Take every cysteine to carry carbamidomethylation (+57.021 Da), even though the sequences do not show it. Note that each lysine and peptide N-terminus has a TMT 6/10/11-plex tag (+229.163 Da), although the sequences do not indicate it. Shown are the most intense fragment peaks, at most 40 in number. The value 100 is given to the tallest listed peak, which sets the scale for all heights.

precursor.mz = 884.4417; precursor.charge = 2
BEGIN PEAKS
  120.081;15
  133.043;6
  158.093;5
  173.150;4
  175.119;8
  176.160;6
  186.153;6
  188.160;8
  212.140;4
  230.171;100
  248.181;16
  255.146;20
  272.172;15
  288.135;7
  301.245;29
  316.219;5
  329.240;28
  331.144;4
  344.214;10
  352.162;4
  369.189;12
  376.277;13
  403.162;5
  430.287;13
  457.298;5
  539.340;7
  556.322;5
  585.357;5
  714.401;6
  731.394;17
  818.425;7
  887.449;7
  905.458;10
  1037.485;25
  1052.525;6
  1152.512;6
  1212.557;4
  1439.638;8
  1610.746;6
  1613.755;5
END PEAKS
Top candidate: VTWDSSFCAVNPR
P(correct): 0.99
Elemental formula: C75[13C]4H119N20[15N]O23S; Monoisotopic mass: 1766.8613 Da; Precursor mass error: +4.3 ppm; Bond coverage: 10 of 12; Taxon: Mus musculus; Neutral mass: 1766.869 Da
Peak labels: immonium F at 120.081, immonium C(cam) at 133.043, y1-NH3 at 158.093, y1 at 175.119, whole tag at 230.171, y2-NH3 at 255.146, y2 at 272.172, int. TW at 288.135, a1 at 301.245, b1 at 329.240, int. CAV at 331.144, y3-NH3 at 369.189, int. TWD at 403.162, b2 at 430.287, y5 at 556.322, b4 at 731.394, b5 at 818.425, b6-H2O at 887.449, b6 at 905.458, y9 at 1037.485, b7 at 1052.525, y10 at 1152.512, b8 at 1212.557, y12 at 1439.638

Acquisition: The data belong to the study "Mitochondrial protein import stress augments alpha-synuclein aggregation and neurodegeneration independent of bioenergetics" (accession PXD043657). Organism: Mus musculus. Experimental condition: material: spinal cord, Triton X-100 insoluble fraction; extract: 0.5% Triton X-100 insoluble fraction. Peptides were generated by digestion with trypsin. Analysis was carried out on Orbitrap Fusion Lumos.